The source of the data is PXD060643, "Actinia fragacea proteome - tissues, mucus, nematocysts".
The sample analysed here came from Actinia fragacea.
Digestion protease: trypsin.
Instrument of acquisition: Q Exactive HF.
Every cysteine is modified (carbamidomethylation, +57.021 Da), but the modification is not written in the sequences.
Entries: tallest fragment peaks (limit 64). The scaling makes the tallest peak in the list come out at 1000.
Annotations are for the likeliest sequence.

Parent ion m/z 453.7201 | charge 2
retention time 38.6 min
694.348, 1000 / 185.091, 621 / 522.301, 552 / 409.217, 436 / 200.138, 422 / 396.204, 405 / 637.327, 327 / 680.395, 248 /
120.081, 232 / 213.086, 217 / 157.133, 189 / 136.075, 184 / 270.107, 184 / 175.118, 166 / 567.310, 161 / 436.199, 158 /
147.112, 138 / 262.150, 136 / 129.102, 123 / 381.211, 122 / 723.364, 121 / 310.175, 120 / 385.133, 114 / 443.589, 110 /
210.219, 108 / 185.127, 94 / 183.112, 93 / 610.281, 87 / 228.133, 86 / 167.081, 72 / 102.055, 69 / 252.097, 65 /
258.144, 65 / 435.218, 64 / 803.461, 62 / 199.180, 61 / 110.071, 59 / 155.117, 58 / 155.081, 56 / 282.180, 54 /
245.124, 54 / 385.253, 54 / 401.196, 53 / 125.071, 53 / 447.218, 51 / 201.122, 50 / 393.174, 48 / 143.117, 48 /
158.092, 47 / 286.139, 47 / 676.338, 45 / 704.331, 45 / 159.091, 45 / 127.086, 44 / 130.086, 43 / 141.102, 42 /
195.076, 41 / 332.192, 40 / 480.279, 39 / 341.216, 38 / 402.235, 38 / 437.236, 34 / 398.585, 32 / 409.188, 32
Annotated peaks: 175.118 is y1; 262.150 is y2; 409.217 is y3; 522.301 is y4; 637.327 is y5; 694.348 is y6; 396.204 is y7 2+; 213.086 is b2; 270.107 is b3; 385.133 is b4; 158.092 is y1-NH3; 245.124 is y2-NH3; 676.338 is y6-H2O; 195.076 is b2-H2O; 252.097 is b3-H2O; 185.091 is a2; 127.086 is int. PG-CO; 155.081 is int. PG; 286.139 is int. GDL; 120.081 is imm F
Possible identities:
1) DPGDLFSR | 99%
Elemental formula: C39H59N11O14
Monoisotopic mass: 905.4243 Da
Mass error: +1.5 ppm
Share of listed intensity explained: 55%
Residues whose order the peaks leave open: none